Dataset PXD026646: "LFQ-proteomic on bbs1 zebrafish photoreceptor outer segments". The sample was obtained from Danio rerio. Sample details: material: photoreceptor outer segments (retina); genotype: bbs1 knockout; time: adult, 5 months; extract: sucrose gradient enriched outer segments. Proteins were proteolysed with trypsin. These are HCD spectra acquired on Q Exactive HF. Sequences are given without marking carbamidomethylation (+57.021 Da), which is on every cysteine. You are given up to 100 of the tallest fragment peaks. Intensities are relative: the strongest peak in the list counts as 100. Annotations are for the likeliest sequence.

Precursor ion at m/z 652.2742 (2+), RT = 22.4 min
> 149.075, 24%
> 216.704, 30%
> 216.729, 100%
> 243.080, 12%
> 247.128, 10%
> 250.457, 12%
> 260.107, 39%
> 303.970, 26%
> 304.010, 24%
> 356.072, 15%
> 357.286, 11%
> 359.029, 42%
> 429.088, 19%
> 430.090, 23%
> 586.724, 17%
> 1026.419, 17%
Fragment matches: 260.107 = b2, 586.724 = b9++, 1026.419 = y8-H2O, 243.080 = b2-NH3, 247.128 = y2
ID: MQQQM[Oxidation]HEQDL
Estimated probability: 0.90
Calculated monoisotopic mass: 1302.5333 Da | Explained intensity: 23% | Protein: Septin (septin5b, A0A8M9PTI3) | Location: 361-370 | Precursor neutral mass: 1302.534 Da | Order taken from the database: M1-Q2, Q3-Q8